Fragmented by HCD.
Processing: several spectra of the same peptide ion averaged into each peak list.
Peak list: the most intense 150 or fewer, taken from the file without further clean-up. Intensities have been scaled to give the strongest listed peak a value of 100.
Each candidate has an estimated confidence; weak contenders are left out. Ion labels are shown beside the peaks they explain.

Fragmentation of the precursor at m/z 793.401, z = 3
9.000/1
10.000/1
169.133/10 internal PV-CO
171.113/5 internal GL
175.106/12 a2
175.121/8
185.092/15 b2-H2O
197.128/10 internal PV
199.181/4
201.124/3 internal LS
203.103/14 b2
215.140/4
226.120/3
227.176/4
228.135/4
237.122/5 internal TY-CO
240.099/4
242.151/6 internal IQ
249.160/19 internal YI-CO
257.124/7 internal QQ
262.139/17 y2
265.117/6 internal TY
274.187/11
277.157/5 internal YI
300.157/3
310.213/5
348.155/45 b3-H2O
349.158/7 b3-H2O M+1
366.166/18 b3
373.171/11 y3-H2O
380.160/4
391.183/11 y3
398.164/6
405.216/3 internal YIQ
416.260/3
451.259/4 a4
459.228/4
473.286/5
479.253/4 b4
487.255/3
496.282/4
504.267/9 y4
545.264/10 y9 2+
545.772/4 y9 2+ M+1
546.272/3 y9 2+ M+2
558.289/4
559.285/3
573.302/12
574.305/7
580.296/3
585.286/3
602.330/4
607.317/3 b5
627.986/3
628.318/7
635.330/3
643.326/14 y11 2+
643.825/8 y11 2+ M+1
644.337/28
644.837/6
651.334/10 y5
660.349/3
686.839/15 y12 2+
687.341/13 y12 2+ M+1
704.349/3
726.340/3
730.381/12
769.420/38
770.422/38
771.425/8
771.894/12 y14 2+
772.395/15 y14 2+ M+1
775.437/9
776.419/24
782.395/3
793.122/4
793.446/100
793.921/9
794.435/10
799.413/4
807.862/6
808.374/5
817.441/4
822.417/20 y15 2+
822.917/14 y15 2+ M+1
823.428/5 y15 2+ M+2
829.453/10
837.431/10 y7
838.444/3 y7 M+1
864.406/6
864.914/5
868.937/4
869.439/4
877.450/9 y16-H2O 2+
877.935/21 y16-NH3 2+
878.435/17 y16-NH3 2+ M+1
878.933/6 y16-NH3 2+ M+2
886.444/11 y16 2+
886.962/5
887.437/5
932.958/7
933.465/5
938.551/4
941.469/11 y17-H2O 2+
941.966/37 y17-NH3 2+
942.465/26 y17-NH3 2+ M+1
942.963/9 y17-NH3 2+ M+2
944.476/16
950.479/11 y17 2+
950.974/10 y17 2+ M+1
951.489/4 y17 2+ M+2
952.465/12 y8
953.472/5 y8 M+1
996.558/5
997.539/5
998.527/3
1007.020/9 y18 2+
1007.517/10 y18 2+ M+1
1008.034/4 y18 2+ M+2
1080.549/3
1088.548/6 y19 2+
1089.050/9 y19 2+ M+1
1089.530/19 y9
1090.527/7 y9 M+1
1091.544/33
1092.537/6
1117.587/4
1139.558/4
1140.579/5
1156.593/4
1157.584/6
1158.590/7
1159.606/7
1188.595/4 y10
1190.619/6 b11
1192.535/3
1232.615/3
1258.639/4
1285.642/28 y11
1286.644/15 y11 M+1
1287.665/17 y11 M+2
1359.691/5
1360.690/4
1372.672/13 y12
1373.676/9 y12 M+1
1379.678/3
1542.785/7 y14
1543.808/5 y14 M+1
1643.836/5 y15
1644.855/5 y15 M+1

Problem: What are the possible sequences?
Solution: TTYIQQTGLSPVHDSVFIEDK (prob. 99%)

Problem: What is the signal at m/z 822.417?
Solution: The peak at m/z 822.417 is y15 2+: the last 15 residues (TGLSPVHDSVFIEDK), charge 2+.

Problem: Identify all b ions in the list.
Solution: b2, b3, b4, b5 and b11.

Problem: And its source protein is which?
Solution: Lipoprotein 28 (nlpA, P04846), residues 204 to 224.